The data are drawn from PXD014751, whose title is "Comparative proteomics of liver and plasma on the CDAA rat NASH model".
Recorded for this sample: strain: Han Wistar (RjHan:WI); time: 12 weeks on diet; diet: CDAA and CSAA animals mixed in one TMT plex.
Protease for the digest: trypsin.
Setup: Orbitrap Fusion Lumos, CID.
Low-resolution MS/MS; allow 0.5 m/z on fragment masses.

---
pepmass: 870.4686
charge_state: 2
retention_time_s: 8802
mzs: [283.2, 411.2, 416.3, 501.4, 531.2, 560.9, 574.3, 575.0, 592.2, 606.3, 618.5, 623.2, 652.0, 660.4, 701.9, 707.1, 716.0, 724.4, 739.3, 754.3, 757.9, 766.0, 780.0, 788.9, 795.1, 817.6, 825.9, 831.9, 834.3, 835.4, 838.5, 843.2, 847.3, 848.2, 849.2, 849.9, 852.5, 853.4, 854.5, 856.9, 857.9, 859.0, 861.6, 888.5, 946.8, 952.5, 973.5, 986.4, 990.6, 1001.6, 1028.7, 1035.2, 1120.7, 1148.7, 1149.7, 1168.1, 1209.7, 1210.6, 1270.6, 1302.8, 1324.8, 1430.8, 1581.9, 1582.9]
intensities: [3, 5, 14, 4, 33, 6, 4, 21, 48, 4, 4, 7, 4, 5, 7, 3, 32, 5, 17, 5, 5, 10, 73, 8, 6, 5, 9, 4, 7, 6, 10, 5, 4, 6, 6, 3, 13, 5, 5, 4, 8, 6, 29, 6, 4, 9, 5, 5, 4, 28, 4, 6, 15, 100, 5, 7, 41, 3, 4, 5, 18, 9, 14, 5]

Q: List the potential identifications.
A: [+229.1629]-ADDK[+229.1629]LFPGQQY (99%)

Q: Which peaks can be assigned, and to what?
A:
  416.3 b2
  531.2 b3
  574.3 y5-H2O
  575.0 b6++
  592.2 y5
  716.0 b9++
  739.3 y6
  780.0 b10++
  852.5 y7
  853.4 y7 isotope
  861.6 prec-H2O++
  888.5 b4
  1001.6 b5
  1120.7 a6
  1148.7 b6
  1149.7 b6 isotope
  1209.7 y8
  1210.6 y8 isotope
  1302.8 b8
  1324.8 y9
  1430.8 b9